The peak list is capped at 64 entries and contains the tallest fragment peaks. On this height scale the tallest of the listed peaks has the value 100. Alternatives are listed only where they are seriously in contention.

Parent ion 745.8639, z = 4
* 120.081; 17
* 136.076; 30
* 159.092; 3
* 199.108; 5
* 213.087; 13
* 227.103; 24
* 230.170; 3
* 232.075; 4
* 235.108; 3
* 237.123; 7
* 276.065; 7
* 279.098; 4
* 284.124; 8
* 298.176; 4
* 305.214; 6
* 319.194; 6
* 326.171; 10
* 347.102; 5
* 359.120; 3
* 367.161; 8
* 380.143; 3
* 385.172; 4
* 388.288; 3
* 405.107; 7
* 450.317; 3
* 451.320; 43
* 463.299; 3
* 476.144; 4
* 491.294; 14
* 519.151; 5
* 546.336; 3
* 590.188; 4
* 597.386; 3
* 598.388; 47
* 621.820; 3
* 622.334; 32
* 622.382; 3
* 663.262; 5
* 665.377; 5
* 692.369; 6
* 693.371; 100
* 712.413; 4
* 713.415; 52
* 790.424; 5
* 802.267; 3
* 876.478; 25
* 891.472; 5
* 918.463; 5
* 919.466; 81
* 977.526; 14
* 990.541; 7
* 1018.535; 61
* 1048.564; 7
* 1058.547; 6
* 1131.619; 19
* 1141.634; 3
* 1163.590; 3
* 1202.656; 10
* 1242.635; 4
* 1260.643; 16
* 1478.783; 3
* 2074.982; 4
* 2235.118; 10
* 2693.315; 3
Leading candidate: (+304.21)-WMAPEVIAC(+57.02)DENPDATYDFK(+304.21) [0.99]
Mods: a TMTpro tag on the N-terminus, carbamidomethylation on C9 and a TMTpro tag on K20
Error: -0.5 ppm
Explained intensity: 88%
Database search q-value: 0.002
Taxon: Rattus norvegicus
Measured neutral mass: 2979.426 Da
Cleavage: one end was not made by the enzyme
Assigned peaks:
* 120.081; 17 <imm F>
* 136.076; 30 <imm Y>
* 159.092; 3 <imm W>
* 199.108; 5 <internal PE-28>
* 213.087; 13 <internal PD>
* 227.103; 24 <internal PE>
* 230.170; 3 <unassigned>
* 232.075; 4 <internal AC(+57.02)>
* 235.108; 3 <unassigned>
* 237.123; 7 <unassigned>
* 276.065; 7 <internal C(+57.02)D>
* 279.098; 4 <internal YD>
* 284.124; 8 <internal PDA>
* 298.176; 4 <unassigned>
* 305.214; 6 <intact tag>
* 319.194; 6 <unassigned>
* 326.171; 10 <internal PEV>
* 347.102; 5 <internal AC(+57.02)D>
* 359.120; 3 <internal DEN>
* 367.161; 8 <unassigned>
* 380.143; 3 <internal TYD>
* 385.172; 4 <internal PDAT>
* 388.288; 3 <unassigned>
* 405.107; 7 <internal C(+57.02)DE>
* 450.317; 3 <unassigned>
* 451.320; 43 <y1>
* 463.299; 3 <a1>
* 476.144; 4 <internal AC(+57.02)DE>
* 491.294; 14 <b1>
* 519.151; 5 <internal C(+57.02)DEN>
* 546.336; 3 <unassigned>
* 590.188; 4 <unassigned>
* 597.386; 3 <unassigned>
* 598.388; 47 <y2>
* 621.820; 3 <y8-18^2>
* 622.334; 32 <b2>
* 622.382; 3 <unassigned>
* 663.262; 5 <internal PDATYD>
* 665.377; 5 <a3>
* 692.369; 6 <unassigned>
* 693.371; 100 <b3>
* 712.413; 4 <unassigned>
* 713.415; 52 <y3>
* 790.424; 5 <b4>
* 802.267; 3 <unassigned>
* 876.478; 25 <y4>
* 891.472; 5 <a5>
* 918.463; 5 <unassigned>
* 919.466; 81 <b5>
* 977.526; 14 <y5>
* 990.541; 7 <a6>
* 1018.535; 61 <b6>
* 1048.564; 7 <y6>
* 1058.547; 6 <unassigned>
* 1131.619; 19 <b7>
* 1141.634; 3 <unassigned>
* 1163.590; 3 <y7>
* 1202.656; 10 <b8>
* 1242.635; 4 <y8-18>
* 1260.643; 16 <y8>
* 1478.783; 3 <unassigned>
* 2074.982; 4 <unassigned>
* 2235.118; 10 <unassigned>
* 2693.315; 3 <unassigned>

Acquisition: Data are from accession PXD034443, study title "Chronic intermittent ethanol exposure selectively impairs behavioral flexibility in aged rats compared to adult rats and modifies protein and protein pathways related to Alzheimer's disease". The material is from Rattus norvegicus. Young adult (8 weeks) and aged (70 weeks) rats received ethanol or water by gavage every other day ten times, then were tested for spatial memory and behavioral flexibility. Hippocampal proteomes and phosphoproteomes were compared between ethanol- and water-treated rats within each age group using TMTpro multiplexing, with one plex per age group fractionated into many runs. Sample details: material: hippocampus; time: aged (70 weeks old at start); tmt mix: ethanol gavage and water gavage rats; fraction: 22. Digestion: trypsin. What were the spectra measured on? Q Exactive HF.